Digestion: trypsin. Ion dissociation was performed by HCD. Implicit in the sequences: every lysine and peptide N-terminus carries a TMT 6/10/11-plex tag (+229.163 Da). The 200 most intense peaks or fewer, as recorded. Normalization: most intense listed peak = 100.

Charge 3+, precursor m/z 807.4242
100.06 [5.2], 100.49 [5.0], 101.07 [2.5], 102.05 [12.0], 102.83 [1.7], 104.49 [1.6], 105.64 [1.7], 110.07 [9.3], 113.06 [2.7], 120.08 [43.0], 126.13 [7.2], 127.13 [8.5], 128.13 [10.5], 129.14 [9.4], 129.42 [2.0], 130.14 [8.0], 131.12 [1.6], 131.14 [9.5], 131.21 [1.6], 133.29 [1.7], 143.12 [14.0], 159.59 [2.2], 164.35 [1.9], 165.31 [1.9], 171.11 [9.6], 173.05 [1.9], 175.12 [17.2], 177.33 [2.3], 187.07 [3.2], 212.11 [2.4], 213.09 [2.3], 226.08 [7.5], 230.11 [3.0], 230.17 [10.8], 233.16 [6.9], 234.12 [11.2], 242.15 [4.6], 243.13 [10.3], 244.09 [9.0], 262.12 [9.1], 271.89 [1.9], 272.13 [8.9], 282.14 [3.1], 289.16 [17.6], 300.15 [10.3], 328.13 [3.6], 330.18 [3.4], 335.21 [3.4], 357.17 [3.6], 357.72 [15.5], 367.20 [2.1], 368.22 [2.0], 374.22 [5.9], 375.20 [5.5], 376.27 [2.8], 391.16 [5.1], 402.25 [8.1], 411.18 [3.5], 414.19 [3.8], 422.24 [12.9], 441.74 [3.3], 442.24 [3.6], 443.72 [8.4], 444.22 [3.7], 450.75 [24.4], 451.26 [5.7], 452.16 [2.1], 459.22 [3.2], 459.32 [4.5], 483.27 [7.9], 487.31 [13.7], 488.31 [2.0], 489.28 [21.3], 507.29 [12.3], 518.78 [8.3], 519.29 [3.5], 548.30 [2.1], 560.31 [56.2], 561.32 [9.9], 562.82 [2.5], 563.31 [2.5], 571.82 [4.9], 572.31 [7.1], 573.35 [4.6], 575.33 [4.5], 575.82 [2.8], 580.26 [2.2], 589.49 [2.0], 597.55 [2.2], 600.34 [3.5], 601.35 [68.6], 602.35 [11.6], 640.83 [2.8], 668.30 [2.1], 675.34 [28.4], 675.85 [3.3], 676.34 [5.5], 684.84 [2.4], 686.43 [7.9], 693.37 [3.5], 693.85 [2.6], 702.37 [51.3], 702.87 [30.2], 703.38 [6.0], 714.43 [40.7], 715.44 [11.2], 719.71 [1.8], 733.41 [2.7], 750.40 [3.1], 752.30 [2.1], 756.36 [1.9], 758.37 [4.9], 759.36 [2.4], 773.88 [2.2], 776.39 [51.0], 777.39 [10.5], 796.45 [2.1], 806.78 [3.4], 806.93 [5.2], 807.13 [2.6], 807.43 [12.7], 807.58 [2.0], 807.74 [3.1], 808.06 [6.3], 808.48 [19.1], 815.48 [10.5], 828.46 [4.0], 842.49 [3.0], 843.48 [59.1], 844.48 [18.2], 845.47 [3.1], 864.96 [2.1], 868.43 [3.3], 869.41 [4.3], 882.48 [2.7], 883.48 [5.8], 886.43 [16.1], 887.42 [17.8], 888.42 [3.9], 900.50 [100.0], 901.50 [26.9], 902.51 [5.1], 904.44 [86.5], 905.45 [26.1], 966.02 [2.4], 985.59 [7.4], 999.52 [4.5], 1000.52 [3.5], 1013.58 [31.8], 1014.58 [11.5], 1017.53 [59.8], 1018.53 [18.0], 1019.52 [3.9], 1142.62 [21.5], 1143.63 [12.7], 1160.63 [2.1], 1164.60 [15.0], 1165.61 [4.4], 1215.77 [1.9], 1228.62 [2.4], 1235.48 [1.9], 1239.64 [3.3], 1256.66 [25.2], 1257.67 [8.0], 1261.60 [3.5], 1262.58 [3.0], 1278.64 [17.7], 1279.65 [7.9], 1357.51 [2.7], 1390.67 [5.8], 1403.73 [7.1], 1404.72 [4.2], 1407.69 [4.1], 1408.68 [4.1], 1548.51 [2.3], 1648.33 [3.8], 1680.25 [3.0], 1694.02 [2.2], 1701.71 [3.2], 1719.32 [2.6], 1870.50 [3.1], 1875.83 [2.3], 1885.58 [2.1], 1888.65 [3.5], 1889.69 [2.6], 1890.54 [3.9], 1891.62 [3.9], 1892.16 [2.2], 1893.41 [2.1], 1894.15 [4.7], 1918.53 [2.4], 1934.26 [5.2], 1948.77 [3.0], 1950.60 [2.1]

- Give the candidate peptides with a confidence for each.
  SGLNLEGLENFIQTDASINR
Match confidence: 0.90

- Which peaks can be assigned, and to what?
  175.12 -> y1, 289.16 -> y2, 402.25 -> y3, 489.28 -> y4, 560.31 -> y5, 675.34 -> y6, 776.39 -> y7, 904.44 -> y8, 1017.53 -> y9, 1164.60 -> y10, 1278.64 -> y11, 1407.69 -> y12, 374.22 -> b2, 487.31 -> b3, 601.35 -> b4, 714.43 -> b5, 843.48 -> b6, 900.50 -> b7, 1013.58 -> b8, 1142.62 -> b9, 1256.66 -> b10, 1403.73 -> b11, 272.13 -> y2-NH3, 886.43 -> y8-H2O, 887.42 -> y8-NH3, 443.72 -> y8-H2O++, 444.22 -> y8-NH3++, 999.52 -> y9-H2O, 1390.67 -> y12-NH3, 882.48 -> b7-H2O, 883.48 -> b7-NH3, 1239.64 -> b10-NH3, 686.43 -> a5, 815.48 -> a6, 985.59 -> a8, 143.12 -> internal GL-CO, 171.11 -> internal GL, 187.07 -> internal EG, 226.08 -> internal EN-H2O, 230.11 -> internal QT, 234.12 -> internal NF-CO, 243.13 -> internal LE, 244.09 -> internal EN, 262.12 -> internal NF, 282.14 -> internal LEG-H2O, 300.15 -> internal LEG, 375.20 -> internal NFI, 391.16 -> internal ENF, 414.19 -> internal NLEG, 101.07 -> immonium Q, 102.05 -> immonium E, 120.08 -> immonium F, 230.17 -> cleaved tag, 126.13 -> reporter, 127.13 -> reporter, 128.13 -> reporter, 129.14 -> reporter, 130.14 -> reporter, 131.14 -> reporter, 488.31 -> b3 isotope, 561.32 -> y5 isotope, 602.35 -> b4 isotope, 676.34 -> y6 isotope, 715.44 -> b5 isotope, 777.39 -> y7 isotope, 844.48 -> b6 isotope, 901.50 -> b7 isotope, 902.51 -> b7 2nd isotope, 905.45 -> y8 isotope, 1000.52 -> y9-H2O isotope, 1014.58 -> b8 isotope, 1018.53 -> y9 isotope, 1143.63 -> b9 isotope, 1165.61 -> y10 isotope, 1257.67 -> b10 isotope, 1279.65 -> y11 isotope, 1404.72 -> b11 isotope, 1408.68 -> y12 isotope

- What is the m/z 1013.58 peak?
  For m/z 1013.58, the assignment is b8: the first 8 residues (SGLNLEGL), charge 1+.

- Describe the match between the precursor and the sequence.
  Computed m/z 807.4255, giving -1.6 ppm error.